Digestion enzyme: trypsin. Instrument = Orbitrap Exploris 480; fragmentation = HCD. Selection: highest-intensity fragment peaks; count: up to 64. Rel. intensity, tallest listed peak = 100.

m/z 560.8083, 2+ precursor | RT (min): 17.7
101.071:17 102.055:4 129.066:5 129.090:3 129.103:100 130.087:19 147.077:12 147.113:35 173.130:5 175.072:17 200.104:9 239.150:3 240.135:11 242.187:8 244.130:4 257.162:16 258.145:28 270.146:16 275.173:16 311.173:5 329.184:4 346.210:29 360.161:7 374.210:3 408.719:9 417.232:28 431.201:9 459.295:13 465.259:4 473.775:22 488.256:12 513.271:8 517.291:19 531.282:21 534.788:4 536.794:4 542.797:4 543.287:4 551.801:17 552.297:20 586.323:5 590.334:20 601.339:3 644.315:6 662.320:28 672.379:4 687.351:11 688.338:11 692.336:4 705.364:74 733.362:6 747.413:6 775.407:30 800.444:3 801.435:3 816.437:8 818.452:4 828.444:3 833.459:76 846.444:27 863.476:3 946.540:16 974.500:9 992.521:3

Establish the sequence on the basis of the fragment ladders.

Precursor record: m/z 560.8083 | charge 2+ | neutral mass 1119.602 Da.

y ions read from the C-terminal end; the starting point is water plus a proton (19.018):
y1 147.113: +128.095 = K
y2 275.173: +128.060 = Q
y3 346.210: +71.037 = A
y4 459.295: +113.085 = L/I
y5 590.334: +131.039 = M
y6 705.364: +115.030 = D
y7 833.459: +128.095 = K
y8 946.540: +113.081 = L/I
Step from the final y ion to the whole peptide (MH+): 174.07 = maybe S + S

The b series goes from the N-terminus, and its starting value is a proton (1.007):
b2 175.072: +174.065 = perhaps A + C, or S + S (order unknown)
b ion 531.282: +356.210 = residues left unassigned
b ion 662.320: +131.038 = M
b ion 775.407: +113.087 = L/I
b ion 846.444: +71.037 = A
b ion 974.500: +128.056 = Q
Spacing between the final b ion and MH+ minus water: 128.10 = K

Reading, N- to C-terminus: <174.065>LKDMLAQK (unresolved stretches are given as masses). I and L are not distinguished.

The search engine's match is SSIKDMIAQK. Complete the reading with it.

SS weighs 174.064, for the gap of 174.065.
Peptide mass: 1119.596 Da (calculated).

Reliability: 99%
Interpreted peaks:
147.113	y1+
275.173	y2+
346.210	y3+
459.295	y4+
590.334	y5+
705.364	y6+
833.459	y7+
417.232	y7++
946.540	y8+
473.775	y8++
517.291	y9++
175.072	b2+
531.282	b5+
662.320	b6+
775.407	b7+
846.444	b8+
974.500	b9+
129.103	y1-H2O+
130.087	y1-NH3+
257.162	y2-H2O+
258.145	y2-NH3+
329.184	y3-NH3+
687.351	y6-H2O+
688.338	y6-NH3+
816.437	y7-NH3+
408.719	y7-NH3++
465.259	y8-NH3++
270.146	b3-H2O+
513.271	b5-H2O+
644.315	b6-H2O+
147.077	a2+
747.413	a7+
818.452	a8+
551.801	precursor-H2O++
552.297	precursor-NH3++
200.104	int AQ
242.187	int IK
244.130	int KD
360.161	int DMI
431.201	int DMIA
488.256	int IKDM
101.071	imm. Q